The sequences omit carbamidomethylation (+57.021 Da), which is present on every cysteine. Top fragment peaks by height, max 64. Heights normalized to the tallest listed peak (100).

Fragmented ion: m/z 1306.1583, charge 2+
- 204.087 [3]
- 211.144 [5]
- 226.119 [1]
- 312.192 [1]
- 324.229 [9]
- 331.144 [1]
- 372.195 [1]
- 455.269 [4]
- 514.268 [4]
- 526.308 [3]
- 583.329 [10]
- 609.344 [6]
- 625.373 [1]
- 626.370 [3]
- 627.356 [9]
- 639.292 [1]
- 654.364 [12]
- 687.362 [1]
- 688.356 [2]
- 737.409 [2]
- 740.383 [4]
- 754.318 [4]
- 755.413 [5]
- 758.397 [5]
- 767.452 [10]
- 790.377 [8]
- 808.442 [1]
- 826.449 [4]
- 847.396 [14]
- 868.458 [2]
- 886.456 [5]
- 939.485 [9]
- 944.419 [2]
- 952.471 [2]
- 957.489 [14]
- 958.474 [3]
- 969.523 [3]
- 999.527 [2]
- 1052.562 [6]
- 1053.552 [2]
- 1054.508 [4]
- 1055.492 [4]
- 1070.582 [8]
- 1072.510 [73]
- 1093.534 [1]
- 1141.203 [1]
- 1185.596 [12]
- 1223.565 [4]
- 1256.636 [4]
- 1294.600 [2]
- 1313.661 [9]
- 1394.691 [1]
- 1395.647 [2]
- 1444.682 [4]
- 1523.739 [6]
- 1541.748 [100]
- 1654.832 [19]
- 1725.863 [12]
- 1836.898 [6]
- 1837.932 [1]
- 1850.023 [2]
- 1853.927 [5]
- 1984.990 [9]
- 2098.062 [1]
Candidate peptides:
1. MATPLLMQALPMGALPQGPMQN[Deamidated]ATK	0.55
2. MATPLLMQALPMGALPQGPMQ[Deamidated]NATK	0.45
Organism: Homo sapiens
Ion assignments (first sequence): int. PL at 211.144, int. PQ at 226.119, int. TPL at 312.192, int. PLL at 324.229, int. MQA at 331.144, int. PLLM at 455.269, b5 at 514.268, int. PLLMQ at 583.329, b6-H2O at 609.344, b6 at 627.356, int. PQGPMQ at 639.292, int. PLLMQA at 654.364, b7-H2O at 740.383, b7 at 758.397, y7 at 790.377, y8 at 847.396, b8 at 886.456, b9-H2O at 939.485, b9 at 957.489, b10-H2O at 1052.562, b10-NH3 at 1053.552, y10-H2O at 1054.508, y10-NH3 at 1055.492, b10 at 1070.582, y10 at 1072.510, y11 at 1185.596, y12 at 1256.636, y13 at 1313.661, y14 at 1444.682, y15-H2O at 1523.739, y15 at 1541.748, y16 at 1654.832, y17 at 1725.863, y18-NH3 at 1836.898, y18 at 1853.927, y19 at 1984.990, y20 at 2098.062

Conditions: This sample is of Homo sapiens origin. Sample conditions: material: lung tissue; clinical group: adjacent non-malignant lung tissue; method: nanoLC-MS/MS, Q Exactive Plus, data-dependent, label-free. Digestion was done with trypsin. Peptides were fragmented with HCD.